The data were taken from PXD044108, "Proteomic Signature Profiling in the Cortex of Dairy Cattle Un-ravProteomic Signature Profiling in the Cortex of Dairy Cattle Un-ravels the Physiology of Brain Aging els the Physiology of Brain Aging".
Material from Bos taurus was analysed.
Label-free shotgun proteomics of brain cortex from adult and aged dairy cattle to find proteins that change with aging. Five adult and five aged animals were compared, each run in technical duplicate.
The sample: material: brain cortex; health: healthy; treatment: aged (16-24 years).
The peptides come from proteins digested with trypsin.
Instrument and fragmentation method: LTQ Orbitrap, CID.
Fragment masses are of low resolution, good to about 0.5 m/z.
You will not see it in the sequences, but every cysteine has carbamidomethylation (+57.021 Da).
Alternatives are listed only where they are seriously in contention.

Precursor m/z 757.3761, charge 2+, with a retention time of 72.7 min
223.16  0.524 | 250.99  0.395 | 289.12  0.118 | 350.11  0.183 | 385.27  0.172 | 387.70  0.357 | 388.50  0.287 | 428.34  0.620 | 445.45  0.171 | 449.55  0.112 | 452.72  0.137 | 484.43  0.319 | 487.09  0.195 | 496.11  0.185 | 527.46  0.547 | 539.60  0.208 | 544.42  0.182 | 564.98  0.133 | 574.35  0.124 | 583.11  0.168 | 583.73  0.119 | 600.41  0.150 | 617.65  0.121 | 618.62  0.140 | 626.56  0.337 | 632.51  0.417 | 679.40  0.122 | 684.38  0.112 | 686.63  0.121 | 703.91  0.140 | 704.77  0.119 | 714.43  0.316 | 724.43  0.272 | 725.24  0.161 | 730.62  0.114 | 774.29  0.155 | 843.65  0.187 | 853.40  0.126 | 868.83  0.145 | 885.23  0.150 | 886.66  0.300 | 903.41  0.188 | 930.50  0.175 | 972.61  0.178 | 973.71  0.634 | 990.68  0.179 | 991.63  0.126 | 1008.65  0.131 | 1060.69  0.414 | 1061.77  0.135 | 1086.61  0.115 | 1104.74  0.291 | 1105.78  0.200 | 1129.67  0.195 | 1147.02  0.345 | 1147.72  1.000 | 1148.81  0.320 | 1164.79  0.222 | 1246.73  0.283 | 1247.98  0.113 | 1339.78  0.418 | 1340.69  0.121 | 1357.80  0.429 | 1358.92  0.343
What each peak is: 445.45 = y4; 544.42 = y5 +V; 387.70 = y7++ +MV; 903.41 = y8 +E; 452.72 = y8++; 990.68 = y9 +S; 496.11 = y9++; 539.60 = y10++ +S; 1164.79 = y11 +S; 583.11 = y11++; 632.51 = y12++ +V; 250.99 = b2 +SY; 350.11 = b3 +V; 1339.78 = b13; 972.61 = y9-H2O; 1246.73 = y12-NH3; 853.40 = b8-H2O; 223.16 = a2; 991.63 = y9 M+1; 1340.69 = b13 M+1
Peptide candidates:
1. SYVSSSEMVVGGRR | 0.99
Formula: C62H104N20O22S
Precursor mass error: +1.4 ppm
Bond coverage: 9 of 13
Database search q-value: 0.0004
Precursor neutral mass: 1512.738 Da
Order not shown by the fragments: S1-Y2, M8-V9, G11-R13